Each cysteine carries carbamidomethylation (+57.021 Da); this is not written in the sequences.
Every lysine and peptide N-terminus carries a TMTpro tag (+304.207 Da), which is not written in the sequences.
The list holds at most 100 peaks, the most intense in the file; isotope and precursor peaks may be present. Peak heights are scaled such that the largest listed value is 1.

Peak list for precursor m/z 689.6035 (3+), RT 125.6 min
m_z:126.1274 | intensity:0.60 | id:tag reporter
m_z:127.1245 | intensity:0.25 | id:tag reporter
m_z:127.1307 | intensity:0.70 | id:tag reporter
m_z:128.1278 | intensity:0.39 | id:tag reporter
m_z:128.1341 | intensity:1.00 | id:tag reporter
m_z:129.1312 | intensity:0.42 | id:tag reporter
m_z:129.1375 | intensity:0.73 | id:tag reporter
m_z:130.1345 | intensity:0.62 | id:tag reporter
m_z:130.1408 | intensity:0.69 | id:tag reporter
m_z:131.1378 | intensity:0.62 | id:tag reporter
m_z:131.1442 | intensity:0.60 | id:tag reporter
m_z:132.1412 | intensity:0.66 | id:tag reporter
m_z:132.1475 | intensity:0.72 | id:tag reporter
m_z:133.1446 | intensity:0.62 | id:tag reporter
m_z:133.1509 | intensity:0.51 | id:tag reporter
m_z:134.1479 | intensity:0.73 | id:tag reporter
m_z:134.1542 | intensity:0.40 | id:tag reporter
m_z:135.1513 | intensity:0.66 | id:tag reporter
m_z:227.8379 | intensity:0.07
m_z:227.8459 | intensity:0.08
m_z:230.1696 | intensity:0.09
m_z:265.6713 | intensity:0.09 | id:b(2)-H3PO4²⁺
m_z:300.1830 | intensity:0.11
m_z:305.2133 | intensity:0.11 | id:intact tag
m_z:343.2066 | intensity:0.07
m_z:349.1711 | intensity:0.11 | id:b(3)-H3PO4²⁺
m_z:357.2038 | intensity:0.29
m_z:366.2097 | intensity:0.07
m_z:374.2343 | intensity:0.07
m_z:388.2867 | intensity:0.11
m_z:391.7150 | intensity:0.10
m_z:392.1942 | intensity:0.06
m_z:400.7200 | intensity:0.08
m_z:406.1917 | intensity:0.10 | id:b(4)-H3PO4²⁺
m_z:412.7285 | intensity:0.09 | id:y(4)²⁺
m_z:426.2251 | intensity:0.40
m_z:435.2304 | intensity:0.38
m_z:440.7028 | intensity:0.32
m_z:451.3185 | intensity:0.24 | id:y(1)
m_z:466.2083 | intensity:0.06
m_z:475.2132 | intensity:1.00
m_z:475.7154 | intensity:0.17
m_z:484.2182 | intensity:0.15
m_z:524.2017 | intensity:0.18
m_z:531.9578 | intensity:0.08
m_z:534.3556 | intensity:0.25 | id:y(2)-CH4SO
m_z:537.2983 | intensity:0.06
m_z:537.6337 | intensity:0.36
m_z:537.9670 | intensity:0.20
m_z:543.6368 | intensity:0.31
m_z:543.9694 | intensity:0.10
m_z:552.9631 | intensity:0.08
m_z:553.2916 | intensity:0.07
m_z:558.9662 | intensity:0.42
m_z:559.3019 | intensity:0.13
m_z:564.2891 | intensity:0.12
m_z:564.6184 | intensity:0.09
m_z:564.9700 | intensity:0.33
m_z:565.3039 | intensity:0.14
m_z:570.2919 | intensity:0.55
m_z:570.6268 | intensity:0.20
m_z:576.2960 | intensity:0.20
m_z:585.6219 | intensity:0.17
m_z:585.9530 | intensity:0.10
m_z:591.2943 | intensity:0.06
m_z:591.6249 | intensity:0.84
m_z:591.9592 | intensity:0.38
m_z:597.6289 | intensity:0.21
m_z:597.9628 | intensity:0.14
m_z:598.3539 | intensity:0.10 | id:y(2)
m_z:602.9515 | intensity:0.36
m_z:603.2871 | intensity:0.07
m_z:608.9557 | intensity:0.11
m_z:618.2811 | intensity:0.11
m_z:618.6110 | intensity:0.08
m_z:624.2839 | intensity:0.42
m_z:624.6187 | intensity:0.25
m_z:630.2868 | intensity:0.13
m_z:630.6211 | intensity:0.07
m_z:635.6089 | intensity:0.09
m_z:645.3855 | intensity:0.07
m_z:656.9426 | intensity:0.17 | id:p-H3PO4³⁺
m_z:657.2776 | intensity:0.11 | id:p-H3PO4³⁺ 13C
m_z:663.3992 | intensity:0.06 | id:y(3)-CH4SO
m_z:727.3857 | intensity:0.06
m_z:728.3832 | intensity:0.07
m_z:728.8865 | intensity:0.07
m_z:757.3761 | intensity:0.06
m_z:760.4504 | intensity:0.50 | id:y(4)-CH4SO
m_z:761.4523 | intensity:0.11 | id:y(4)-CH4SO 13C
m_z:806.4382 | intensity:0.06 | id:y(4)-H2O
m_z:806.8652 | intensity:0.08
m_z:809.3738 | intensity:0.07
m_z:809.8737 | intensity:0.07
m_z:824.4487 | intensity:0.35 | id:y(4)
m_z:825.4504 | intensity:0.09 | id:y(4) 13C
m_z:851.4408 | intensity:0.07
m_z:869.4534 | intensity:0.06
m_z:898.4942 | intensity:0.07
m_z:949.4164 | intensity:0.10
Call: S(ph)RS(ph)NS(ph)S(ph)PEM(ox)K (0.90)
Precursor error: +0.3 ppm; Cleavages seen: 3 of 9; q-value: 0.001; Source protein: Serine/arginine repetitive matrix protein 2 (SRRM2, Q9UQ35); Precursor neutral mass: 2065.789 Da

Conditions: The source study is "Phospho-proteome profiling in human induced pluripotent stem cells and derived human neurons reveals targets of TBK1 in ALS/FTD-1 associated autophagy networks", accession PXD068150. Organism: Homo sapiens. Sample conditions: method: TMTpro 18-plex, Orbitrap HCD MS2. Proteins were subjected to digestion with trypsin. The method of fragmentation was HCD.